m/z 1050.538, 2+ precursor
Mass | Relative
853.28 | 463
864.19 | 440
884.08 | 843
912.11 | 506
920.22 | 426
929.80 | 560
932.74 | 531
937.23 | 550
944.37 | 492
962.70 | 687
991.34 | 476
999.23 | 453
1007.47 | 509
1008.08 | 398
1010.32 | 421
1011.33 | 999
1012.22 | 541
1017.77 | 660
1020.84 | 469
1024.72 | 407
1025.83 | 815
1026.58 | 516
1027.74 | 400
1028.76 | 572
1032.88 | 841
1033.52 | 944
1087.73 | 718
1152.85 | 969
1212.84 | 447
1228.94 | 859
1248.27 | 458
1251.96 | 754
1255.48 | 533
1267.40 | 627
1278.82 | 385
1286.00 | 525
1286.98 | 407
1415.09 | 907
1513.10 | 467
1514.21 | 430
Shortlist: {"GLDADTLYVSHIQVNQAQK": "highly likely, 90%"}
Modifications: none
Molecular formula: C91H146N26O31
Fragment ions:
1152.85: y10
1415.09: y12
1251.96: y11
1286.00: b12
1513.10: b14
1514.21: b14 iso1
1286.98: b12 iso1

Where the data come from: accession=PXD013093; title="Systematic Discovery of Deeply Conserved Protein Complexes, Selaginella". Source species: Selaginella moellendorffii. Recorded for this sample: run type: fraction series; material: green tissue; extract: native protein extract, size exclusion chromatography; fraction: SEC fraction 03. Peptides were produced with trypsin as the protease. Instrument used: Orbitrap Fusion Lumos. Fragment m/z values are accurate only to about 0.5.